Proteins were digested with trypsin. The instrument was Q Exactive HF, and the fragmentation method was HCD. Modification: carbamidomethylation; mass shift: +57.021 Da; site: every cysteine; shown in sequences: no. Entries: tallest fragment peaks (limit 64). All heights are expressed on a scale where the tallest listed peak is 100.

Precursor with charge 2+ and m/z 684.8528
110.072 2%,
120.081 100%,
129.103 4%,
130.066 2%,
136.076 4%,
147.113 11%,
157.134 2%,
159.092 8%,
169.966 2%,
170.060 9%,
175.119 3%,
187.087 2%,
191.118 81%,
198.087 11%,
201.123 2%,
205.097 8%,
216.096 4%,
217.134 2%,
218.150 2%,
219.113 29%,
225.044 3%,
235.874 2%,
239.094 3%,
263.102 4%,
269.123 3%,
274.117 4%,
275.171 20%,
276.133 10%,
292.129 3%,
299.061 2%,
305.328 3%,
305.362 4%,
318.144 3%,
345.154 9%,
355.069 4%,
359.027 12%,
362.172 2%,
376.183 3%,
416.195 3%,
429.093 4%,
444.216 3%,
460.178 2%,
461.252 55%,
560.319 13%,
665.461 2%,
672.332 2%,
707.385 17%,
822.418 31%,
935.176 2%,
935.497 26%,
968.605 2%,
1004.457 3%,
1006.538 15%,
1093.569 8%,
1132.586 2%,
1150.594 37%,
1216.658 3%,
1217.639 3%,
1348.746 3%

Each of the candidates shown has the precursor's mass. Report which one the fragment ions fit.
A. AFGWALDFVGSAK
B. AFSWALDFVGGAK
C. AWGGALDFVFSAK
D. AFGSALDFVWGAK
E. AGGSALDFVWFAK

The answer is D. Matched b and y ion counts: 6 for A, 5 for B, 2 for C, 13 for D and 2 for E.

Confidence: 99%
Fragment matches: 147.11 is y1 +K, 218.15 is y2 +A, 275.17 is y3 +G, 461.25 is y4 +W, 560.32 is y5 +V, 707.39 is y6 +F, 822.42 is y7 +D, 935.50 is y8 +L, 1006.54 is y9 +A, 1093.57 is y10 +S, 1150.59 is y11 +G, 219.11 is b2 +AF, 276.13 is b3 +G, 129.10 is y1-H2O, 201.12 is y2-NH3, 1132.59 is y11-H2O, 345.15 is b4-H2O, 416.20 is b5-H2O, 191.12 is a2, 198.09 is internal GSA-H2O, 205.10 is internal FG, 216.10 is internal GSA, 263.10 is internal DF, 274.12 is internal FGS-H2O, 292.13 is internal FGS, 362.17 is internal DFV, 120.08 is immonium F, 159.09 is immonium W